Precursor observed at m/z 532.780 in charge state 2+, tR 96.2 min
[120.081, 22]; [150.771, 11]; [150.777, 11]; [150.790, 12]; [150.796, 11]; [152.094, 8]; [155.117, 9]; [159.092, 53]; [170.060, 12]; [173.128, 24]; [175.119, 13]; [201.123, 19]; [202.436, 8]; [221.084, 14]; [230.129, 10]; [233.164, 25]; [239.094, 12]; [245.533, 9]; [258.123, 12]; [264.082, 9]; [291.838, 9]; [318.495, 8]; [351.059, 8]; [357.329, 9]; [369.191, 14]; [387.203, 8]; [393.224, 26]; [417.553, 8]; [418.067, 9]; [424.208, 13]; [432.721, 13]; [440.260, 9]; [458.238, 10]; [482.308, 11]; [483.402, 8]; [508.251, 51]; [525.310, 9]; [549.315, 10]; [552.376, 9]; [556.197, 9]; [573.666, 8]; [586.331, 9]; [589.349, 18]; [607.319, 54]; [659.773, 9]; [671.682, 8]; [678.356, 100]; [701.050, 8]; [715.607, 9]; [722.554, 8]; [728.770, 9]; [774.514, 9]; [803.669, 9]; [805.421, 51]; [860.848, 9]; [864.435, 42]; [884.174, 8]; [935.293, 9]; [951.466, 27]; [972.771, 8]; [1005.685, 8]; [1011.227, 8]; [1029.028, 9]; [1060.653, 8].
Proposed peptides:
#1 SLWVADFAR (confidence 65%)
#2 SLWAVDFAR (confidence 35%)
Precursor neutral mass: 1063.545 Da
Fragment assignments (best match):
- 175.119: y(1) +R
- 393.224: y(3) +FA
- 508.251: y(4) +D
- 678.356: y(6) +VA
- 864.435: y(7) +W
- 432.721: y(7) 2+
- 201.123: b(2) +SL
- 387.203: b(3) +W
- 424.208: y(7)-NH3 2+
- 369.191: b(3)-H2O
- 173.128: a(2)
- 120.081: immonium F
- 159.092: immonium W

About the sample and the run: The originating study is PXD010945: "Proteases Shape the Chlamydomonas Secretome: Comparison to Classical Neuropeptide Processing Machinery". The specimen is from Chlamydomonas reinhardtii. Sample conditions: material: soluble secretome of mating gametes; extract: SDS-PAGE gel slice, tryptic digest. The proteins had been digested by trypsin. Measured on Orbitrap Fusion.